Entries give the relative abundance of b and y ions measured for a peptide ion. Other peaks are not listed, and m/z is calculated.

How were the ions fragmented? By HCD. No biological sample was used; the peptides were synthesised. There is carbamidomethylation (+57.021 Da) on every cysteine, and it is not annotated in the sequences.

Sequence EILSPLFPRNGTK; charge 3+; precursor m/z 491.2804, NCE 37
147.1128	29	y1
243.1339	9	b2
336.6930	3	y6++
410.2272	20	y7++
419.2249	2	y4
466.7693	12	y8++
515.2957	51	y9++
558.8116	20	y10++
575.3260	3	y5
672.3787	100	y6
800.4553	3	b7
819.4471	77	y7
932.5312	34	y8
1029.5840	17	y9

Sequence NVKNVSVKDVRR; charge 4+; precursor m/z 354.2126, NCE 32
166.1137	1	y2++
175.1190	25	y1
214.1186	6	b2
215.6479	100	y3++
273.1613	3	y4++
331.2201	1	y2
337.2088	15	y5++
342.2136	4	b3
386.7430	16	y6++
400.9106	5	y10+++
430.2591	33	y7++
456.2565	7	b4
479.7932	15	y8++
492.7773	1	b9++
536.8147	30	y9++
545.3154	5	y4
555.3250	2	b5
600.8622	7	y10++
642.3569	1	b6
673.4104	3	y5
859.5108	2	y7

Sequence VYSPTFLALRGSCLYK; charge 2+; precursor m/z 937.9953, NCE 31
147.1128	88	y1
263.1390	38	b2
310.1761	32	y2
714.8870	18	y12++
763.4134	100	y13++
806.9294	99	y14++
883.4454	28	y7
888.4611	23	y15++
996.5295	16	y8
1067.5667	56	y9
1428.7667	24	y12
1525.8196	32	y13
1612.8516	25	y14

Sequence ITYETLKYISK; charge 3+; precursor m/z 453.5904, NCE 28
147.1128	8	y1
215.1390	13	b2
234.1448	17	y2
319.6972	1	y5++
347.2289	4	y3
426.7631	9	y7++
491.2844	14	y8++
507.2449	1	b4
510.2922	12	y4
572.8160	63	y9++
608.2926	2	b5
623.3399	100	y10++
638.3872	13	y5
751.4713	12	y6
852.5189	33	y7
981.5615	36	y8
1012.5350	5	b8
1144.6249	2	y9

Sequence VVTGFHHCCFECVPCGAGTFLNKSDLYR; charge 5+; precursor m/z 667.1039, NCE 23
175.1190	1	y1
199.1441	5	b2
300.1918	1	b3
338.1823	1	y2
385.8767	1	y9+++
391.2138	1	y6++
419.5593	1	y10+++
448.2352	1	y7++
451.2664	3	y3
458.8621	2	b11+++
481.2527	1	y13+++
504.7773	1	y8++
512.2057	8	b12+++
534.5962	1	y14+++
545.2285	1	b13+++
549.7340	1	b9++
566.2933	1	y4
566.9471	100	y15+++
577.5794	1	b14+++
578.3115	3	y9++
599.9699	1	y16+++
628.8353	2	y10++
641.3406	1	b6
653.3253	4	y5
657.3461	14	y11++
687.7896	22	b11++
692.8646	5	y12++
721.3754	31	y13++
767.8049	55	b12++
778.3995	1	b7
781.4203	1	y6
801.3907	15	y14++
817.3391	23	b13++
849.9171	72	y15++
895.4632	2	y7
899.4512	1	y16++
974.3915	1	b16++
1008.5472	1	y8
1155.6157	1	y9
1313.6848	1	y11
1374.5718	1	b11
1441.7434	1	y13

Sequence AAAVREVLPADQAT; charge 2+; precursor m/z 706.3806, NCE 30
120.0655	2	y1
143.0815	1	b2
191.1026	3	y2
214.1186	2	b3
313.1870	1	b4
319.1612	2	y3
349.2032	1	b7++
405.7452	2	b8++
434.1881	1	y4
454.2716	4	b9++
469.2881	2	b5
489.7902	2	b10++
547.3036	3	b11++
598.3307	2	b6
602.2780	29	y6
611.3329	5	b12++
646.8515	12	b13++
697.3992	21	b7
715.3621	4	y7
810.4832	100	b8
907.5359	1	b9
978.5731	11	b10
1093.6000	15	b11
1099.5742	1	y10
1198.6426	1	y11
1221.6586	5	b12
1292.6957	1	b13